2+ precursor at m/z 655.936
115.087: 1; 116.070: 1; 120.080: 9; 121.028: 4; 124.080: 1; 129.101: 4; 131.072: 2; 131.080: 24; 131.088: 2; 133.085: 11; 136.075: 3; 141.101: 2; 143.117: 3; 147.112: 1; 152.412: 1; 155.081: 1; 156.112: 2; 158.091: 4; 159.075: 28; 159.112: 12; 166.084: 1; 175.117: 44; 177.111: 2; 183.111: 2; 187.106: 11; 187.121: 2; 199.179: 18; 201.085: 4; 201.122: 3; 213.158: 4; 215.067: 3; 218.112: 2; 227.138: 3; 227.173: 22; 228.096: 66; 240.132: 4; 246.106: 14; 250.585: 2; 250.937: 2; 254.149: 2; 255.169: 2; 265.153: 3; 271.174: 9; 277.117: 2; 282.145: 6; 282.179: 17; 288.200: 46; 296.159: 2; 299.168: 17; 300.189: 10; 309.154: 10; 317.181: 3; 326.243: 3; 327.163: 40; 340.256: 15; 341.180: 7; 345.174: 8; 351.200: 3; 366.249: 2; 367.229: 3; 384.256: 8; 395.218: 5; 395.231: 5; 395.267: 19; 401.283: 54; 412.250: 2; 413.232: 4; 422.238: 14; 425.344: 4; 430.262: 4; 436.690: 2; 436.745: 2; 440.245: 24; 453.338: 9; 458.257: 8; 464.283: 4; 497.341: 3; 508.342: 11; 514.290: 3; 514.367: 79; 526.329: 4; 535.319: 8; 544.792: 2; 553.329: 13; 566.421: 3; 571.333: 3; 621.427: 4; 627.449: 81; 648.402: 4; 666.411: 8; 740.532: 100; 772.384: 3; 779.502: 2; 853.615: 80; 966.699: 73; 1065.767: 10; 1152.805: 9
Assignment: SASVLLLLLLLR, 99%
Theoretical neutral mass: 1309.8697 Da
Intensity explained: 80%
Protein match: Transmembrane emp24 domain-containing protein 3 (TMED3, Q9Y3Q3)
Protein's organism: Homo sapiens
Precursor neutral mass: 1309.857 Da
Fragment annotation: {"131.080": "a2", "158.091": "y1-NH3", "159.075": "b2", "159.112": "internal SV-CO", "175.117": "y1", "187.106": "internal SV", "199.179": "internal LL-CO", "213.158": "internal VL", "218.112": "a3", "227.173": "internal LL", "228.096": "b3-H2O", "246.106": "b3", "271.174": "y2-NH3", "282.179": "internal SVL-H2O", "288.200": "y2", "300.189": "internal SVL", "317.181": "a4", "326.243": "internal VLL", "327.163": "b4-H2O", "340.256": "internal LLL", "345.174": "b4", "384.256": "y3-NH3", "401.283": "y3", "430.262": "a5", "440.245": "b5-H2O", "453.338": "internal LLLL", "458.257": "b5", "497.341": "y4-NH3", "514.367": "y4", "553.329": "b6-H2O", "627.449": "y5", "666.411": "b7-H2O", "740.532": "y6", "779.502": "b8-H2O", "853.615": "y7", "966.699": "y8", "1065.767": "y9", "1152.805": "y10"}

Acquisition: Material from Homo sapiens was analysed. Digestion enzyme: trypsin. The technique used to fragment the peptides was HCD.